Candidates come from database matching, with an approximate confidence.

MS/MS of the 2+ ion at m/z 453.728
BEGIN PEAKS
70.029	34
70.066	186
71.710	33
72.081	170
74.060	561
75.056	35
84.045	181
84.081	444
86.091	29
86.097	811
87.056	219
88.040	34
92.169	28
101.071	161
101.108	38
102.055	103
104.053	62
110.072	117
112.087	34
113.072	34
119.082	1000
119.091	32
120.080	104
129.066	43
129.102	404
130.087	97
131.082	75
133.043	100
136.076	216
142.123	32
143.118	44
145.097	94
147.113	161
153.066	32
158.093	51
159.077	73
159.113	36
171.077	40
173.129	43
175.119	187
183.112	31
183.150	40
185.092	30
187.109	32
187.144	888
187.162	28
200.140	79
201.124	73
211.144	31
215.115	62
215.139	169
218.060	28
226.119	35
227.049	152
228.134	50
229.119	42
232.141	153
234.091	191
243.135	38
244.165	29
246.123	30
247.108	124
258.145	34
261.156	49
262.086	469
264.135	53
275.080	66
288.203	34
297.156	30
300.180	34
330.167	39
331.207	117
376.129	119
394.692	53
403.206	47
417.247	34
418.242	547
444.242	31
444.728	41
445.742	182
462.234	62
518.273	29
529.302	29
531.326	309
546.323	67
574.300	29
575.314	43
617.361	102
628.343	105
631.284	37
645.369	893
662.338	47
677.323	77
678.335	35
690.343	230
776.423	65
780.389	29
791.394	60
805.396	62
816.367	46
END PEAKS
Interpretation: TC[+57.0215]NISVGR - 0.99
Chemical formula: C35H63N13O13S
Monoisotopic mass: 905.4389 Da
Explained intensity: 41%
Bonds covered: 7 of 7
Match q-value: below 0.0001
Stretches of unproven order: none
Annotated peaks: imm V = 72.081 | a1 = 74.060 | imm L/I = 86.097 | imm N = 87.056 | imm R-NH3 = 112.087 | imm C(cam) = 133.043 | y1-NH3 = 158.093 | y1 = 175.119 | y2-NH3 = 215.115 | y2 = 232.141 | a2 = 234.091 | b2 = 262.086 | y3 = 331.207 | b3 = 376.129 | y7-NH3²⁺ = 394.692 | y7²⁺ = 403.206 | y4 = 418.242 | y5 = 531.326 | y6-NH3 = 628.343 | y6 = 645.369 | y7 = 805.396

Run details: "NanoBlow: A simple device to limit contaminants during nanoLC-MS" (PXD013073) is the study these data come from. Organism of origin: Mus musculus. Experimental condition: material: brain tryptic digest; dose: 100 ng peptide injected. Cleaved with trypsin. Fragmentation was carried out by HCD, with Q Exactive as the instrument.